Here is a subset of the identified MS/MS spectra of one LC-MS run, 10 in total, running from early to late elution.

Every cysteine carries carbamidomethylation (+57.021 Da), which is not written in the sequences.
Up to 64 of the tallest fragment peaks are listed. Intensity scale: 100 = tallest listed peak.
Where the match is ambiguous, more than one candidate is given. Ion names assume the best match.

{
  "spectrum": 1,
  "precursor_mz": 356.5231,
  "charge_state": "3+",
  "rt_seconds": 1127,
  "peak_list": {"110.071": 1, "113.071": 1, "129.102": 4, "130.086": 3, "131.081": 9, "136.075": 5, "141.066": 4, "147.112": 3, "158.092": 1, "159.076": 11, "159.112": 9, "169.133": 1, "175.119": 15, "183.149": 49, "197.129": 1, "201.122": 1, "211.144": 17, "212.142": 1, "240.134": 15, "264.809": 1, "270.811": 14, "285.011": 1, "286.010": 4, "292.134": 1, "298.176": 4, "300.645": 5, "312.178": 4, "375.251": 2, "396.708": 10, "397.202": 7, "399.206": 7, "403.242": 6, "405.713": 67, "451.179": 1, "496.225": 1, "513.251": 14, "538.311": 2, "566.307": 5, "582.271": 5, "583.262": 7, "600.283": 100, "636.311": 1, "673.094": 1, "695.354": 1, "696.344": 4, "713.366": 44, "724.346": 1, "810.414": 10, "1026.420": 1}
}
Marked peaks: y1 = 175.119; y2 = 312.178; y3 = 399.206; y4 = 513.251; y5 = 600.283; y5++ = 300.645; y6 = 713.366; y7 = 810.414; y7++ = 405.713; y7+++ = 270.811; b2 = 159.076; y1-NH3 = 158.092; y4-NH3 = 496.225; y5-H2O = 582.271; y5-NH3 = 583.262; y5-NH3++ = 292.134; y6-H2O = 695.354; y6-NH3 = 696.344; y7-H2O++ = 396.708; y7-NH3++ = 397.202; b2-H2O = 141.066; b3-H2O = 240.134; a2 = 131.081; internal VP-CO = 169.133; internal PL-CO = 183.149; internal VP = 197.129; internal LS = 201.122; internal PL = 211.144; internal PLS = 298.176; internal PLSNSH = 636.311; H immonium = 110.071
Ranking:
1. ASVPLSNSHR (near certain)

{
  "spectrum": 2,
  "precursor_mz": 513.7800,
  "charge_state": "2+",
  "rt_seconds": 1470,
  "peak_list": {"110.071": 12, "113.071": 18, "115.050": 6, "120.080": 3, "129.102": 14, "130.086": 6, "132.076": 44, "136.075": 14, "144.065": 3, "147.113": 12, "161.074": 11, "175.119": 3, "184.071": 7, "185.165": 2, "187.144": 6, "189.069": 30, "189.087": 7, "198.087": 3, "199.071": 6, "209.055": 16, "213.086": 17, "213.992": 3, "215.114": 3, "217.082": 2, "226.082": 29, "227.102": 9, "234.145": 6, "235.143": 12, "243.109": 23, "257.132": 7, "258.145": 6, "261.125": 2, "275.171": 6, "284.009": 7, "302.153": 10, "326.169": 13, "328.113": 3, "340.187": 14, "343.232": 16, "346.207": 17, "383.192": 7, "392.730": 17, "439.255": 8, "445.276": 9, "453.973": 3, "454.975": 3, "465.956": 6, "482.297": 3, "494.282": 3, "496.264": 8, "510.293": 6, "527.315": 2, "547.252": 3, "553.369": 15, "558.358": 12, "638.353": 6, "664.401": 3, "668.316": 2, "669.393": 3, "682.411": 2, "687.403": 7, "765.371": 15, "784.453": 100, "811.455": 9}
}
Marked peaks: y1 = 147.113; y2 = 275.171; y3 = 346.207; y4 = 445.276; y5 = 558.358; y6 = 687.403; y7 = 784.453; y7++ = 392.730; b2 = 243.109; y1-H2O = 129.102; y1-NH3 = 130.086; y2-NH3 = 258.145; y6-H2O = 669.393; b2-NH3 = 226.082; a2 = 215.114; internal PEL = 340.187; internal PELV = 439.255; internal PELVA = 510.293; internal PELVAQ = 638.353
Ranking:
1. NQPELVAQK (near certain)

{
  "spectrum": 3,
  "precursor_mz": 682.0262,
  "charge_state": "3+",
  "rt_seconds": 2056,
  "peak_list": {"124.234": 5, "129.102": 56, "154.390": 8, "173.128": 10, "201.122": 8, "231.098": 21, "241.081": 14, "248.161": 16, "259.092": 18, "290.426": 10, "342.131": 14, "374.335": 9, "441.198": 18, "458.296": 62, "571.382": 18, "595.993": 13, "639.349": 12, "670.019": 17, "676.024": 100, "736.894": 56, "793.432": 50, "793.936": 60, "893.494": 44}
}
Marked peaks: y2 = 248.161; y4 = 458.296; y5 = 571.382; y12++ = 736.894; y13++ = 793.432; y15++ = 893.494; b2 = 259.092; y1-H2O = 129.102; b2-H2O = 241.081; b3-H2O = 342.131; b4-H2O = 441.198; a2 = 231.098; p-H2O+++ = 676.024; internal TV-CO = 173.128; internal TV = 201.122; y13++ 13C = 793.936
Ranking:
1. EETVIKEEEEEKLPLTK (very likely)

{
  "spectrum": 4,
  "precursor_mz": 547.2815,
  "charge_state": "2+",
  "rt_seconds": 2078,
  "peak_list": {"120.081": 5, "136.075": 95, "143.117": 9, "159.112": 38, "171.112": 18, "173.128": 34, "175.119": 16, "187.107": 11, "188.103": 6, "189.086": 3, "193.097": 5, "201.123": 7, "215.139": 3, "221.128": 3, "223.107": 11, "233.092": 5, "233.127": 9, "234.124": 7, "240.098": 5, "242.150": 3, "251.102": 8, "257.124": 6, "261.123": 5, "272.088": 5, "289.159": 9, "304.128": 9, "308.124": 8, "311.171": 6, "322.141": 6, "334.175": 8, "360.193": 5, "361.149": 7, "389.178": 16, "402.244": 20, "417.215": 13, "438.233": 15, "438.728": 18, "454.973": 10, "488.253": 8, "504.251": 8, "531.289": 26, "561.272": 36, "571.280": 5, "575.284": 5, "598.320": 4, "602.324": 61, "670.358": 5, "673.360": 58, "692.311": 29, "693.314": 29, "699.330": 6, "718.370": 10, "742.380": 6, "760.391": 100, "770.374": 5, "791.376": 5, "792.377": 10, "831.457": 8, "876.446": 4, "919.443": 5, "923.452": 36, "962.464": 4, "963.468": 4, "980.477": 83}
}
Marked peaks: y1 = 175.119; y2 = 289.159; y3 = 402.244; y4 = 531.289; y5 = 602.324; y6 = 673.360; y7 = 760.391; y8 = 923.452; y9 = 980.477; b2 = 171.112; b3 = 334.175; b9 = 919.443; y7-H2O = 742.380; y9-H2O = 962.464; a2 = 143.117; internal YS-CO = 223.107; internal YS-H2O = 233.092; internal YS = 251.102; internal YSA-H2O = 304.128; internal GYS = 308.124; internal YSA = 322.141; Y immonium = 136.075; y9-H2O 13C = 963.468
Ranking:
1. IGYSAAELNR (near certain)

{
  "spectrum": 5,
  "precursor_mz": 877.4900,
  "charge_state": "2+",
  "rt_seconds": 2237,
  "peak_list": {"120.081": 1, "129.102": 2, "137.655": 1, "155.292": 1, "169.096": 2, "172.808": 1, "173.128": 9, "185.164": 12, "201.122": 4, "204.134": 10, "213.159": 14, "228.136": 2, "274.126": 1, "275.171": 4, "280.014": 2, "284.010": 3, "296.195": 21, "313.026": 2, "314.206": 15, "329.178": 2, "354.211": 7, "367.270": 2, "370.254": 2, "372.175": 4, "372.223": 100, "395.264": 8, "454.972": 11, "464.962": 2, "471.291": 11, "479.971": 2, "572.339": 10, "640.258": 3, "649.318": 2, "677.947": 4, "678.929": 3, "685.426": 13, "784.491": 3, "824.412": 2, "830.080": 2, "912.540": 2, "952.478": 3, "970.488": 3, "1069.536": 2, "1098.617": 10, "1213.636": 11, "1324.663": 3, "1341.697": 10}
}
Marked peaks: y2 = 204.134; y3 = 275.171; y4 = 372.223; y5 = 471.291; y6 = 572.339; y7 = 685.426; y8 = 784.491; y9 = 912.540; y11 = 1098.617; y12 = 1213.636; y13 = 1341.697; b2 = 213.159; b3 = 314.206; b9 = 970.488; y1-H2O = 129.102; y4-H2O = 354.211; y13-NH3 = 1324.663; b3-H2O = 296.195; b4-H2O = 395.264; b8-H2O = 824.412; b9-H2O = 952.478; a2 = 185.164; internal PA = 169.096; internal VT-CO = 173.128; internal VT = 201.122; internal VQ = 228.136; internal TVQ = 329.178
Ranking:
1. IVTVQDGQ[+0.9840]QVLTVPAGK (very likely)
2. IVTVQDGQQ[+0.9840]VLTVPAGK (long shot)
These differ only in where the modification sits.

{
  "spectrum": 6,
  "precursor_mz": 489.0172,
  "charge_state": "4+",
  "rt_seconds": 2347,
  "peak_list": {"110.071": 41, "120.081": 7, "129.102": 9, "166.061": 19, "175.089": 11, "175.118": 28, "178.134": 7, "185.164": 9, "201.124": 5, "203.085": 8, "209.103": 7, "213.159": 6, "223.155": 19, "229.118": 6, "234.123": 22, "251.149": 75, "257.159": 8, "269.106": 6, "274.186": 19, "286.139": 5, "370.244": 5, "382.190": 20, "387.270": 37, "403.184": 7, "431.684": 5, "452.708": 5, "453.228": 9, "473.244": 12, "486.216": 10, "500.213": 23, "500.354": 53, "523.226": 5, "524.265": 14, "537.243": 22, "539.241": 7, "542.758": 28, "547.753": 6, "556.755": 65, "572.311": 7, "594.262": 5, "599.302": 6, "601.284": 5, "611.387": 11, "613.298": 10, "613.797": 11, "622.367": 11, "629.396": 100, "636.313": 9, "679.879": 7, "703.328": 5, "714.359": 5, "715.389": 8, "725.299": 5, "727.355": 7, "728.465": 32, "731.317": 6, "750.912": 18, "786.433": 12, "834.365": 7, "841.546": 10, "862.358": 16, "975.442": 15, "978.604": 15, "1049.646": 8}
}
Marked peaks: y1 = 175.118; y2 = 274.186; y3 = 387.270; y4 = 500.354; y5 = 629.396; y6 = 728.465; y7 = 841.546; y8 = 978.604; y9 = 1049.646; y11++ = 622.367; y12++ = 679.879; y13++ = 715.389; y14++ = 750.912; y15++ = 786.433; b2 = 251.149; b3 = 382.190; b4 = 453.228; b5 = 524.265; b9++ = 452.708; b10 = 975.442; b11++ = 556.755; b12++ = 613.298; b14++ = 727.355; y2-NH3 = 257.159; y3-NH3 = 370.244; y5-H2O = 611.387; b11-H2O++ = 547.753; a2 = 223.155; internal MA-CO = 175.089; internal IV-CO = 185.164; internal VE-CO = 201.124; internal MA = 203.085; internal HA = 209.103; internal IV = 213.159; internal VE = 229.118; internal HM = 269.106; internal GHAH = 403.184; H immonium = 110.071; b12++ 13C = 613.797
Ranking:
1. LHMAAADGHAHIVELLVR (near certain)

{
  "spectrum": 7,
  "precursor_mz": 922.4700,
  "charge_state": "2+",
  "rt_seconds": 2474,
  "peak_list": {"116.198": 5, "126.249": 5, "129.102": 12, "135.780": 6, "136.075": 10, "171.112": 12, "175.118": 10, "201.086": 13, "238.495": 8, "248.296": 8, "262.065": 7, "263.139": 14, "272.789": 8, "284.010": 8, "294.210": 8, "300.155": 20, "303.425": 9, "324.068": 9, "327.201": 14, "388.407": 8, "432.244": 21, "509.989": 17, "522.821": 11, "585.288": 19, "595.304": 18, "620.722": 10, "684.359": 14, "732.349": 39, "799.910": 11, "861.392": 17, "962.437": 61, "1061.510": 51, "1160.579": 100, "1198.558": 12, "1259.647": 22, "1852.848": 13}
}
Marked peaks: y1 = 175.118; y6 = 732.349; y7 = 861.392; y8 = 962.437; y9 = 1061.510; y10 = 1160.579; y11 = 1259.647; b2 = 171.112; b3 = 300.155; b6 = 585.288; b7 = 684.359; internal AE = 201.086
Ranking:
1. VAEVDAVVVTEGELEER (near certain)

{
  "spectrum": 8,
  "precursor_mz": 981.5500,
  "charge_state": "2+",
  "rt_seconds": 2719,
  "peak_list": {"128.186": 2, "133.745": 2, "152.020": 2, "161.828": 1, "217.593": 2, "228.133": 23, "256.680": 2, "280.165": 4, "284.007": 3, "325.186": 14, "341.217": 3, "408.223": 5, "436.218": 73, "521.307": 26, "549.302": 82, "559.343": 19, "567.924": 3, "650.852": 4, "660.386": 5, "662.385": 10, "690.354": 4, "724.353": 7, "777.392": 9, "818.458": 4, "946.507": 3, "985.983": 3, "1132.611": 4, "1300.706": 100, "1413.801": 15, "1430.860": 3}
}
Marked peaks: y5 = 559.343; y6 = 660.386; y8 = 818.458; y9 = 946.507; y11 = 1132.611; y13 = 1300.706; y13++ = 650.852; y14 = 1413.801; b4 = 436.218; b5 = 549.302; b6 = 662.385; a3 = 280.165; a4 = 408.223; a5 = 521.307; internal VQ = 228.133; internal PVQ = 325.186; internal VQI = 341.217
Ranking:
1. [-17.0265]-QPVQIIPASVQSATPTTIK (very likely)

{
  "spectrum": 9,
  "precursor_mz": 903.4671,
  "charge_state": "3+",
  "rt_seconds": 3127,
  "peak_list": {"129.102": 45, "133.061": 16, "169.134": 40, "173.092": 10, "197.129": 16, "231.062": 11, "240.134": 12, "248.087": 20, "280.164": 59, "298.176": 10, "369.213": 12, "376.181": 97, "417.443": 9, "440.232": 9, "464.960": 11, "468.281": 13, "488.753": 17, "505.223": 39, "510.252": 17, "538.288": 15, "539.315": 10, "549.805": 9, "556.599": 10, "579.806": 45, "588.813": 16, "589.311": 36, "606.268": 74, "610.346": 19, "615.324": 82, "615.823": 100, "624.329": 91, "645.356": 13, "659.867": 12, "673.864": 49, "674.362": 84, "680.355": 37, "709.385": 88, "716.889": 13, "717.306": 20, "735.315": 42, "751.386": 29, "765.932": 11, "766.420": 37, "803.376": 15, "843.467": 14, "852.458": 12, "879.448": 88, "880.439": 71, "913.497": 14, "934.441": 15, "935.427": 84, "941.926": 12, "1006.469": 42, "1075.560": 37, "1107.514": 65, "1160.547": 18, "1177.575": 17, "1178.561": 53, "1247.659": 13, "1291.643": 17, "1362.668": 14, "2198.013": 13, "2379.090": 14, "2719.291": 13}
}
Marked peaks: y1 = 133.061; y2 = 248.087; y3 = 376.181; y4 = 505.223; y5 = 606.268; y6 = 735.315; y8 = 935.427; y9 = 1006.469; y10 = 1107.514; y11 = 1178.561; y12 = 1291.643; y13 = 1362.668; b4 = 510.252; b6 = 680.355; b7 = 751.386; b8 = 879.448; b8++ = 440.232; b9++ = 488.753; b10 = 1075.560; b10++ = 538.288; b11++ = 588.813; b12 = 1247.659; b12++ = 624.329; b13++ = 673.864; b14++ = 709.385; b15++ = 765.932; y2-NH3 = 231.062; y6-H2O = 717.306; y11-H2O = 1160.547; b11-H2O++ = 579.806; b12-H2O++ = 615.324; b12-NH3++ = 615.823; b17-NH3++ = 843.467; internal PV-CO = 169.134; internal TA = 173.092; internal PV = 197.129; internal PVT-H2O = 280.164; internal PVT = 298.176; internal PVTA = 369.213; internal PVTAV = 468.281; internal PVTAVA = 539.315
Ranking:
1. MQLHGIAQPVTAVALATASLQ[+0.9840]TEKDN (near certain)

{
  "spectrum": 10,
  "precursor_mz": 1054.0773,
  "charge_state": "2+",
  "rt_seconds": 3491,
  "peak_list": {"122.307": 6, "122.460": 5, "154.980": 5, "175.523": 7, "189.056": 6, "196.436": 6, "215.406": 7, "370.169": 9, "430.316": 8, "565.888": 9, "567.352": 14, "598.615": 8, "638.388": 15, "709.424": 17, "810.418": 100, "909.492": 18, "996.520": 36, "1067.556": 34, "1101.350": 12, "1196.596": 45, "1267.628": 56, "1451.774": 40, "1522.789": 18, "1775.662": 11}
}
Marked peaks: y7 = 810.418; y8 = 909.492; y9 = 996.520; y10 = 1067.556; y11 = 1196.596; y12 = 1267.628; y15 = 1522.789; b6-H2O = 567.352; b7-H2O = 638.388; b8-H2O = 709.424
Ranking:
1. SVLATLAALAEASVPLSNSHR (very likely)

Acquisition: Material from Homo sapiens was analysed. Fragmentation was done with HCD.